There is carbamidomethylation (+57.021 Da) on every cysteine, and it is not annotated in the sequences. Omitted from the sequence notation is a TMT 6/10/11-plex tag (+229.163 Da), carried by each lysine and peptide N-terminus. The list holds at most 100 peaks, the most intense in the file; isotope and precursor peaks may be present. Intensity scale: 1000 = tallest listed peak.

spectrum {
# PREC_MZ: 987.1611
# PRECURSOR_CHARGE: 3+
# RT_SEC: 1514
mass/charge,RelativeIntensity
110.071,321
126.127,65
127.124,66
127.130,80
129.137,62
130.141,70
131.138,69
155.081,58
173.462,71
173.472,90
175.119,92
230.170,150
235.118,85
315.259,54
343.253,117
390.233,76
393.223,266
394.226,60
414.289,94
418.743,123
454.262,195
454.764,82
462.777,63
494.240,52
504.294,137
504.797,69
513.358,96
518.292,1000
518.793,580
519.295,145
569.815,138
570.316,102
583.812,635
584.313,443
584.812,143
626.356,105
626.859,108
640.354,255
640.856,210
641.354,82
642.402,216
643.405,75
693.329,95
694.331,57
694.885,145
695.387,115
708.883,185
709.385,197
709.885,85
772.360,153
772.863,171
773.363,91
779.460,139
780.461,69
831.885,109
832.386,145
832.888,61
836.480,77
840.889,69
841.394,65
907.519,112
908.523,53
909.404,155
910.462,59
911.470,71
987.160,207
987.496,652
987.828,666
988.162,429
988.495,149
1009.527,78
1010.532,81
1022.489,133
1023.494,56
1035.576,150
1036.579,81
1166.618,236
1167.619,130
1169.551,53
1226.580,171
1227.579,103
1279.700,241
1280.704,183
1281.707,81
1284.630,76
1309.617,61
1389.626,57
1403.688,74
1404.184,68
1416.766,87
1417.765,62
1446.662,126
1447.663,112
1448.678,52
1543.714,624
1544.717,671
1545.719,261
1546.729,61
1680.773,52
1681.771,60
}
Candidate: IAVEHGAQMIHPGYGFLSENADFAR (firm, 99%)
Mods: only the fixed ones
Theoretical neutral mass: 2958.4650 Da
Error: -1.2 ppm
Share of listed intensity explained: 88%
Protein: Pyruvate carboxylase (CTHT_0073000, G0SHQ5)
Location: 108-132
Observed mass: 2958.461 Da
Interpreted peaks: b8++ = 518.292, y14+ isotope = 1544.717, precursor+++ 2nd isotope = 987.828, precursor+++ isotope = 987.496, b9++ = 583.812, y14+ = 1543.714, b8++ isotope = 518.793, b9++ isotope = 584.313, precursor+++ 3rd isotope = 988.162, imm(H) = 110.071, y3+ = 393.223, y14+ 2nd isotope = 1545.719, b10++ = 640.354, b10+ = 1279.700, b9+ = 1166.618, b4+ = 642.402, b10++ isotope = 640.856, precursor+++ = 987.160, b11++ isotope = 709.385, b7++ = 454.262, b11++ = 708.883, b10+ isotope = 1280.704, y14++ isotope = 772.863, y11+ = 1226.580, y8+ = 909.404, y14++ = 772.360, b8+ = 1035.576, tag ion = 230.170, b8++ 2nd isotope = 519.295, y15-H2O++ isotope = 832.386, b9++ 2nd isotope = 584.812, b5+ = 779.460, y9+ = 1022.489, b9+ isotope = 1167.619, y13+ = 1446.662, b6++ = 418.743, b1+ = 343.253, b7+ = 907.519, y13+ isotope = 1447.663, y15-H2O++ = 831.885, y11+ isotope = 1227.579, b3+ = 513.358, y6+ = 693.329, b2+ = 414.289, y1+ = 175.119, y14++ 2nd isotope = 773.363, b11+ = 1416.766, internal-HP = 235.118, b11++ 2nd isotope = 709.885, b10++ 2nd isotope = 641.354, b7++ isotope = 454.764, b8+ isotope = 1036.579, b10+ 2nd isotope = 1281.707, reporter ion = 127.130, b6+ = 836.480, b5++ = 390.233, b4+ isotope = 643.405, reporter ion = 130.141, reporter ion = 131.138, b5+ isotope = 780.461, y15++ = 840.889, reporter ion = 127.124, reporter ion = 126.127, y15++ isotope = 841.394, b11+ isotope = 1417.765, reporter ion = 129.137, y14+ 3rd isotope = 1546.729, y15-H2O++ 2nd isotope = 832.888, y3+ isotope = 394.226, y15+ isotope = 1681.771, internal-PG = 155.081, y6+ isotope = 694.331, y9+ isotope = 1023.494, a1+ = 315.259, y10+ = 1169.551, b7+ isotope = 908.523, y15+ = 1680.773, y13+ 2nd isotope = 1448.678

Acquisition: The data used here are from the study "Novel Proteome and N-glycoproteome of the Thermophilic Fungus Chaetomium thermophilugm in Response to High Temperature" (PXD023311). Organism of origin: Thermochaetoides thermophila. Recorded for this sample: strain: CGMCC 3.17990; material: mycelium; medium: CCM medium; time: 3 days growth; temperature: 30, 50 and 55 °C mixed in one TMT set; fraction: 6. Digestion was done with trypsin. Data were collected with HCD fragmentation on Q Exactive Plus.